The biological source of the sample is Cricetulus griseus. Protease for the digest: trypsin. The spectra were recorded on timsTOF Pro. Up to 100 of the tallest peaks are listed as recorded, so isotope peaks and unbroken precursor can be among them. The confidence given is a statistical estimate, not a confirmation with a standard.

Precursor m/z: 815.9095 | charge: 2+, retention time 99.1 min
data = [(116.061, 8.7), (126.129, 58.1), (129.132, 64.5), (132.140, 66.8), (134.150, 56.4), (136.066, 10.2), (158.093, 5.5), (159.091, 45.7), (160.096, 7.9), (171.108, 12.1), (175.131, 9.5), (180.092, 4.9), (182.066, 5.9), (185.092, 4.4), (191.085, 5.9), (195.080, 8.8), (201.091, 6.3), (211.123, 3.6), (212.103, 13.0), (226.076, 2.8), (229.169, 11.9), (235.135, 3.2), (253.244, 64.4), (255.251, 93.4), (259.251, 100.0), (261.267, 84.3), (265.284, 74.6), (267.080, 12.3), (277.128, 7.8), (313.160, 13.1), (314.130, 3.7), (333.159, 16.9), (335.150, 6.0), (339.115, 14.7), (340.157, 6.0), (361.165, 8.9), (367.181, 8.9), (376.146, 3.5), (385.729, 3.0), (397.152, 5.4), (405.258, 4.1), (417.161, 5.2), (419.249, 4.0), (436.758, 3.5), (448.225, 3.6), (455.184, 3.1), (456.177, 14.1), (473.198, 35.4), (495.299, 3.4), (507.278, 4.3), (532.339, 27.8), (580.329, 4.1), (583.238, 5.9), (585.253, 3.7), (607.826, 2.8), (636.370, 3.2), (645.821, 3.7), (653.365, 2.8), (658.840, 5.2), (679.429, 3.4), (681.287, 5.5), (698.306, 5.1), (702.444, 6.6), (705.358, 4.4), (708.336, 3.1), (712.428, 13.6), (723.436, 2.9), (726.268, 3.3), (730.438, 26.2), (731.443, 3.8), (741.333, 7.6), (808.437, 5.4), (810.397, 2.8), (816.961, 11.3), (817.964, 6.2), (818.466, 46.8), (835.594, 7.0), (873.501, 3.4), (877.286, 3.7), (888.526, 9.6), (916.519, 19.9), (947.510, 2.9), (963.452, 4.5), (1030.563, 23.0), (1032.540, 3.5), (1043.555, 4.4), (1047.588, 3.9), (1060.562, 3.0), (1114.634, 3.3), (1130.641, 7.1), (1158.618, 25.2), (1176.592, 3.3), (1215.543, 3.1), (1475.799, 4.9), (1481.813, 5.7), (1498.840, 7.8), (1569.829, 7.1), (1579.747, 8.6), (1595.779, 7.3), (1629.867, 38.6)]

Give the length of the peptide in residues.
Residues: 11.

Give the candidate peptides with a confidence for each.
[TMTpro]-LNPTWNQPNQD, probability 99%

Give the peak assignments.
132.14  reporter ion
129.13  reporter ion
126.13  reporter ion
134.15  reporter ion
159.09  imm. W
473.20  y4
532.34  b2
730.44  b4
1158.62  b7
1030.56  b6
916.52  b5
456.18  y4-NH3
712.43  b4-H2O
888.53  a5
160.10  imm. W 13C
702.44  a4
731.44  b4 13C
376.15  y3
455.18  y4-H2O